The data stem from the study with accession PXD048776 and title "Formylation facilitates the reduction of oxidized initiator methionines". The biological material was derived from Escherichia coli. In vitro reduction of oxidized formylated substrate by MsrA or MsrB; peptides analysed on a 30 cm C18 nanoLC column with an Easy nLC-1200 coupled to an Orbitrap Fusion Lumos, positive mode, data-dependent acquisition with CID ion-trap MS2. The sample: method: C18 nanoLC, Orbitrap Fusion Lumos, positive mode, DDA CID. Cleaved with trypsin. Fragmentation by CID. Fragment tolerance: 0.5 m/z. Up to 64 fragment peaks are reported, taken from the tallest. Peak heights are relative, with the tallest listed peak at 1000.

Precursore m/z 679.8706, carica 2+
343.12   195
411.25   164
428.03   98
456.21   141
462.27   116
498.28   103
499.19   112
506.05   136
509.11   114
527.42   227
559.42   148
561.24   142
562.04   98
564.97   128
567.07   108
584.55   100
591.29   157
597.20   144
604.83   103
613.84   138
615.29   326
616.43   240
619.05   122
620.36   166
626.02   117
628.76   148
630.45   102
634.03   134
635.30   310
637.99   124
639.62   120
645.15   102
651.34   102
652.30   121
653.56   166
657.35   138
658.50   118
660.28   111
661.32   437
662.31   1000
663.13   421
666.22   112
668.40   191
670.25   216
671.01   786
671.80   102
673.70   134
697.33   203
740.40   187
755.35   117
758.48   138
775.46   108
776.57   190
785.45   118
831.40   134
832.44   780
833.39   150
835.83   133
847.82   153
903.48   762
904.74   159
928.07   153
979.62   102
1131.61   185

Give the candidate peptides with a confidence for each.
1. LNDIAGLAEAMLK (0.99)

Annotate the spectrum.
662.31 y6
671.01 precursor-H2O++
832.44 y8
903.48 y9
663.13 y6 13C
697.33 b7
343.12 b3
1131.61 y11
591.29 y5
833.39 y8 13C
456.21 b4
462.27 y4
499.19 a5
775.46 y7

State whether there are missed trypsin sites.
No.

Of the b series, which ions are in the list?
b3, b4 and b7.

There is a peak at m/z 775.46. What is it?
The signal at m/z 775.46 corresponds to y7, namely the last 7 residues (LAEAMLK), charge 1+.